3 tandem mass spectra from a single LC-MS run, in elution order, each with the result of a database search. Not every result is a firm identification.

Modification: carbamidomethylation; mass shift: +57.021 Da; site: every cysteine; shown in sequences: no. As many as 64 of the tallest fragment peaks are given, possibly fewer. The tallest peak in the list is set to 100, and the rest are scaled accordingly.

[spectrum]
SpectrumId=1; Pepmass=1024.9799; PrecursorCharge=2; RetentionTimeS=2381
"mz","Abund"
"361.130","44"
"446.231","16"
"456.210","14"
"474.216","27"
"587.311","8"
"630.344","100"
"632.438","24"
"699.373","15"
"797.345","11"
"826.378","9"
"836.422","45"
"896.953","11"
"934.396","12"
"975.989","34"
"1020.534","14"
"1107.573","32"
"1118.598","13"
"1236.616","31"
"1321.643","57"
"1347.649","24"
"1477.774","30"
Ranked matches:
1) SASDILQESAIHS[Phospho]PGTVEK, 99%
Monoisotopic mass: 2047.9463 Da
Error: -0.5 ppm
Explained intensity: 87%
Organism: Homo sapiens
Observed mass: 2047.945 Da
Residues whose order the peaks leave open: S1-D4, Q7-I11, P14-K19
Ion assignments:
  361.130 b4
  456.210 b5-H2O
  474.216 b5
  587.311 b6
  630.344 y6
  699.373 y7-H3PO4
  797.345 y7
  826.378 b8-H2O
  836.422 y8-H3PO4
  896.953 y17-H3PO4²⁺
  934.396 y8
  975.989 parent-H3PO4²⁺
  1020.534 y10-H3PO4
  1107.573 y11-H3PO4
  1236.616 y12-H3PO4
  1321.643 b13-H3PO4
  1477.774 y14-H3PO4

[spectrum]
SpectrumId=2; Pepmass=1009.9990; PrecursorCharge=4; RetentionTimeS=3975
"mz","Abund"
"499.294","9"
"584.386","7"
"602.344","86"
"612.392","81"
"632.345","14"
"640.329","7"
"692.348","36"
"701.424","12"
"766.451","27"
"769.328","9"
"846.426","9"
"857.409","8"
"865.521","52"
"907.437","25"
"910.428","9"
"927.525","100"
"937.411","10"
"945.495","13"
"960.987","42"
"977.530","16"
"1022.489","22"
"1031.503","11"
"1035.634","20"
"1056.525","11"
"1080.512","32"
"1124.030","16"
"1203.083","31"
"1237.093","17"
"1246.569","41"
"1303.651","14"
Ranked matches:
1) RASAILPGVLGSETLSNEVFQES[Phospho]EEEKQPEVPSSLAK with an M+1 precursor, 35%
2) RASAILPGVLGSETLS[Phospho]NEVFQESEEEKQPEVPSSLAK with an M+1 precursor, 30%
3) RASAILPGVLGS[Phospho]ETLSNEVFQESEEEKQPEVPSSLAK with an M+1 precursor, 10%
4) RASAILPGVLGSET[Phospho]LSNEVFQESEEEKQPEVPSSLAK with an M+1 precursor, 5%
Organism: Homo sapiens
Observed mass: 4035.967 Da (M+1 peak)
Ion assignments for the first candidate:
  499.294 b5
  584.386 a6
  602.344 y6
  612.392 b6
  701.424 y7
  766.451 b8
  865.521 b9
  927.525 y9
  1022.489 y18-H3PO4²⁺
  1035.634 b11
  1237.093 y22-H3PO4²⁺

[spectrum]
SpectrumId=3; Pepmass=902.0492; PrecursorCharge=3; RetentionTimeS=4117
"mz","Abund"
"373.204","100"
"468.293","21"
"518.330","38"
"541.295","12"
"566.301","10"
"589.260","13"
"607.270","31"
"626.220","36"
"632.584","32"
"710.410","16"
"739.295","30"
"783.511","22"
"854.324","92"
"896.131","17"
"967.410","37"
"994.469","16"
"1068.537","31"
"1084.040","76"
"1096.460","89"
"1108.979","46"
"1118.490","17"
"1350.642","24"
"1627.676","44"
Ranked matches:
1) SHDDGNIDLESDS[Phospho]FLKFDSEPSAV, 45%
2) SHDDGNIDLESDSFLKFDS[Phospho]EPSAV, 20%
3) SHDDGNIDLES[Phospho]DSFLKFDSEPSAV, 20%
Organism: Homo sapiens
Observed mass: 2703.126 Da
Ion assignments for the first candidate:
  373.204 y4
  626.220 b6
  739.295 b7
  854.324 b8
  967.410 b9
  1096.460 b10
  1627.676 b15-H3PO4

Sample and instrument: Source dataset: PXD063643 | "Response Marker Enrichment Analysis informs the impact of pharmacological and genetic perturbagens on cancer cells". Sample from Homo sapiens. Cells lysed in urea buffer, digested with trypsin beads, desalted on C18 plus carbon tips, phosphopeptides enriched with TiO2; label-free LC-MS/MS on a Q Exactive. Sample details: strain: HL-60; material: acute myeloid leukaemia cell line cells; health: acute myeloid leukaemia; extract: phosphopeptide enrichment (TiO2). Protease used: trypsin. Note that the instrument was Q Exactive.